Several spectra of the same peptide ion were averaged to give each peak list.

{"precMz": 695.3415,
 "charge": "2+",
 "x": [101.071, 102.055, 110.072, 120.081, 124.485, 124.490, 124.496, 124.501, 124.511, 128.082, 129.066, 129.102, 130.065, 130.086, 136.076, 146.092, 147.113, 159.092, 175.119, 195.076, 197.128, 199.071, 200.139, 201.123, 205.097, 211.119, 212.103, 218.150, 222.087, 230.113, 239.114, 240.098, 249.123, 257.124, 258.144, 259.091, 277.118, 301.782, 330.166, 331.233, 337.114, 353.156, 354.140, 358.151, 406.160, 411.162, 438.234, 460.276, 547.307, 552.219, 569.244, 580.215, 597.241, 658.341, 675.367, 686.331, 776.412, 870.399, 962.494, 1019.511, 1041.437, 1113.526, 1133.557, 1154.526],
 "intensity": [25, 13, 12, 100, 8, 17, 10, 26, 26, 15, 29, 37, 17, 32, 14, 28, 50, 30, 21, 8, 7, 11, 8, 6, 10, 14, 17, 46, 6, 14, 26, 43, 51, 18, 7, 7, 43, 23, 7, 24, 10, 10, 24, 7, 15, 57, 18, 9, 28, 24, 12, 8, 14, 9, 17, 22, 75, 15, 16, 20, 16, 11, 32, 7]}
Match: QQNGWTQSELAK
Estimated probability: 0.99
Modifications: none
Backbone bonds with an ion: 10 of 11
From protein: Antitoxin HipB (hipB, P23873)
Position in protein: 22-33
Protein's organism: Escherichia coli
Order not fixed by the main ion series: none
Marked peaks: 147.11 -> y1 | 218.15 -> y2 | 331.23 -> y3 | 460.28 -> y4 | 547.31 -> y5 | 675.37 -> y6 | 776.41 -> y7 | 962.49 -> y8 | 1019.51 -> y9 | 1133.56 -> y10 | 257.12 -> b2 | 129.10 -> y1-H2O | 130.09 -> y1-NH3 | 200.14 -> y2-H2O | 201.12 -> y2-NH3 | 658.34 -> y6-NH3 | 239.11 -> b2-H2O | 240.10 -> b2-NH3 | 353.16 -> b3-H2O | 354.14 -> b3-NH3 | 411.16 -> b4-NH3 | 597.24 -> b5-NH3 | 1041.44 -> b9-H2O | 1154.53 -> b10-H2O | 101.07 -> a1 | 686.33 -> parent-H2O++ | 212.10 -> int TQ-H2O | 230.11 -> int TQ | 330.17 -> int SEL | 358.15 -> int NGW | 102.06 -> immonium E | 159.09 -> immonium W

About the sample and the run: The sample material stems from Escherichia coli. Which fragmentation method? HCD.